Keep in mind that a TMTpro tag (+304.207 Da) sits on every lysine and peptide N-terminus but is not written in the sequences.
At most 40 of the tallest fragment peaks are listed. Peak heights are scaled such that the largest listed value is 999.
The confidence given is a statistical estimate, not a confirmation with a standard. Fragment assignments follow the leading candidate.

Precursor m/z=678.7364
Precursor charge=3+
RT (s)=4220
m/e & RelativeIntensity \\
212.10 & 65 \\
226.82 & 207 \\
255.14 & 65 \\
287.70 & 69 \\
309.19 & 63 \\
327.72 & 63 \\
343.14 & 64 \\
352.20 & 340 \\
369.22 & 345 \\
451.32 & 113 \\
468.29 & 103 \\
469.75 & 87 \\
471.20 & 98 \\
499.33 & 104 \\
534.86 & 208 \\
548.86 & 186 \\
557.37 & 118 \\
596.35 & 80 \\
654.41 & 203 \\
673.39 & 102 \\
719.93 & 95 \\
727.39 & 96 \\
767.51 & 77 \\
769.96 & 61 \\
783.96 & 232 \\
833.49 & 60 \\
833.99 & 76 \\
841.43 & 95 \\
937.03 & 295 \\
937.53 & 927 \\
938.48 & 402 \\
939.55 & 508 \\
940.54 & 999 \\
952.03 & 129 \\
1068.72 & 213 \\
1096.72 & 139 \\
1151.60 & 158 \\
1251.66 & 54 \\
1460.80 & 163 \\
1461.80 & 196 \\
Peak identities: 369.22 = y3 +PPR, 468.29 = y4 +V, 596.35 = y5 +Q, 727.39 = y6 +M, 841.43 = y7 +N, 938.48 = y8 +P, 469.75 = y8++, 1151.60 = y11 +GGV, 1460.80 = y14 +PLV, 287.70 = b2++ +LR, 499.33 = b7++, 1096.72 = b8 +V, 548.86 = b8++, 654.41 = b10++ +PN, 719.93 = b11++ +M, 783.96 = b12++ +Q, 833.49 = b13++ +V, 255.14 = y2-NH3, 352.20 = y3-NH3, 557.37 = b2-NH3, 327.72 = b3-NH3++, 767.51 = b4-NH3, 1068.72 = a8, 212.10 = internal PN, 343.14 = internal PNM, 471.20 = internal PNMQ, 833.99 = b13++ isotope, 1461.80 = y14 isotope
Top hit: LRPLVGGVPNMQVPPR
Certainty: 0.99
Modified residues: only the fixed ones
Molecular formula: C85[13C]7H157N25[15N]2O22S
Theoretical neutral mass: 2033.1893 Da
Share of listed intensity explained: 52%
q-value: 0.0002
Protein: Prepilin-type N-terminal cleavage/methylation domain-containing protein (Bd2210, Q6ML13)
Residues: 182-197

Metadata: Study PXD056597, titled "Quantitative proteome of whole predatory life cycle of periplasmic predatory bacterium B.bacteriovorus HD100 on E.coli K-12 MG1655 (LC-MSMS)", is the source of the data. Taxonomy: Bdellovibrio bacteriovorus HD100. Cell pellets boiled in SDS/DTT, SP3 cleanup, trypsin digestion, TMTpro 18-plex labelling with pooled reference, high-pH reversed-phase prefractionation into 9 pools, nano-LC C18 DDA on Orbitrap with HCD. Sample conditions: strain: HD100 and K-12 MG1655; material: cell pellet; genotype: wild type; medium: Ca/HEPES buffer. Protease for the digest: trypsin. For these measurements the instrument was Orbitrap Fusion Lumos.